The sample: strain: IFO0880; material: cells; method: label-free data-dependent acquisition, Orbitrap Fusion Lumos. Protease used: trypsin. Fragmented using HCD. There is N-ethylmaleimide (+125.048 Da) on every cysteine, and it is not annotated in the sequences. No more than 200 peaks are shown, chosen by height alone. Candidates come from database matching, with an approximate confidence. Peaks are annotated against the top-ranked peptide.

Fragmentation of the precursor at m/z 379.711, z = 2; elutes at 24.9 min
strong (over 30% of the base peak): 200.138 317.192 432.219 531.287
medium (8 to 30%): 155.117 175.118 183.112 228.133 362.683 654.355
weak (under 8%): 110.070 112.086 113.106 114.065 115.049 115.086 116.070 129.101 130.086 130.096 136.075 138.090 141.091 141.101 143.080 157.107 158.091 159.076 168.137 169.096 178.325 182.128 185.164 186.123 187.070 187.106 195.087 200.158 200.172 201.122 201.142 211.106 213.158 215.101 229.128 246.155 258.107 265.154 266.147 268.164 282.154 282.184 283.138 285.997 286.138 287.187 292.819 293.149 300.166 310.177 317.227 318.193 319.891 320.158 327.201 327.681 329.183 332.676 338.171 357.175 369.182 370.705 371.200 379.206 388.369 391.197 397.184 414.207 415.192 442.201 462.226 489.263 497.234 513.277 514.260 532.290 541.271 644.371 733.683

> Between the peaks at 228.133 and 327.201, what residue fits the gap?
Here the gap is 99.068, a match for valine (V) with its residue mass of 99.068.

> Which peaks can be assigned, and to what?
  175.118 y1 +R
  246.155 y2 +A
  317.192 y3 +A
  432.219 y4 +D
  531.287 y5 +V
  266.147 y5++
  644.371 y6 +I
  228.133 b2 +NI
  327.201 b3 +V
  157.107 y1-H2O
  158.091 y1-NH3
  229.128 y2-NH3
  300.166 y3-NH3
  414.207 y4-H2O
  415.192 y4-NH3
  513.277 y5-H2O
  514.260 y5-NH3
  211.106 b2-NH3
  310.177 b3-NH3
  200.138 a2
  370.705 prec-H2O++
  371.200 prec-NH3++
  115.086 int. AA-CO
  143.080 int. AA
  159.076 int. DA-CO
  185.164 int. IV-CO
  187.070 int. DA
  187.106 int. VD-CO
  213.158 int. IV
  215.101 int. VD
  258.107 int. DAA
  286.138 int. VDA
  357.175 int. VDAA
  112.086 immonium R-NH3
  318.193 y3 iso1
  532.290 y5 iso1

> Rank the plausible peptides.
NIVDAAR
Estimated probability: 99%

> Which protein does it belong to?
Nucleolar protein 56 (Rt10032_c02g1152, A0A511KAY1, Rhodotorula toruloides), residues 281 to 287; the same sequence is also encoded elsewhere (other genes: 2).

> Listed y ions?
y1, y2, y3, y4, y5 and y6.